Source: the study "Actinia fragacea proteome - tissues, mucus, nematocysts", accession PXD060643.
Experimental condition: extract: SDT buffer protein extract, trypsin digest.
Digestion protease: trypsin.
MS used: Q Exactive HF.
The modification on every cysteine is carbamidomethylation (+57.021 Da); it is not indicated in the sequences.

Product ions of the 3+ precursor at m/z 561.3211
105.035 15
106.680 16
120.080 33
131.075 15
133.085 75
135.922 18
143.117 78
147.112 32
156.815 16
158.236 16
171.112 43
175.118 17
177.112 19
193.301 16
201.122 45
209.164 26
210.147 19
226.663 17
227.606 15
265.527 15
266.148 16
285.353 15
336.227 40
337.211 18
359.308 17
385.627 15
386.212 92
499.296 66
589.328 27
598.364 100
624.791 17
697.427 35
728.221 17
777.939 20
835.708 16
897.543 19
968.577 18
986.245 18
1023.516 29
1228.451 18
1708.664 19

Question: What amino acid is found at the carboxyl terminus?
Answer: R, arginine.

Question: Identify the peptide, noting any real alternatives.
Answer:
1. GIVDDTIASLVVLPNR: confident, 99%

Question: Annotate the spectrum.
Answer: 175.118 is y1+, 386.212 is y3+, 499.296 is y4+, 598.364 is y5+, 697.427 is y6+, 897.543 is y8+, 968.577 is y9+, 171.112 is b2+, 143.117 is a2+